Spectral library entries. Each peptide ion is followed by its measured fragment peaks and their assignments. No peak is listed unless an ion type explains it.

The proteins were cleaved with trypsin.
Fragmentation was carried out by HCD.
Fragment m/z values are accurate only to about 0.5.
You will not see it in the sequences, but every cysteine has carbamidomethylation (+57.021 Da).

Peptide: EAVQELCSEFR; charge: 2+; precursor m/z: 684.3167
173.14 38 a2
175.12 25 y1
183.10 23 b2-H2O
201.07 81 b2
282.10 23 b3-H2O
305.16 16 y2-NH3
322.24 39 y2
406.17 10 y6++
538.35 56 y4
681.38 15 y5-NH3
698.42 100 y5
699.40 31 y5 iso1
811.49 96 y6
812.50 38 y6 iso1
940.53 83 y7
941.51 46 y7 iso1
1050.55 19 y8-H2O
1051.52 60 y8-NH3
1052.59 20 y8-NH3 iso1
1068.57 95 y8
1069.58 53 y8 iso1
1167.61 16 y9
1168.68 13 y9 iso1
Assignment confidence: near certain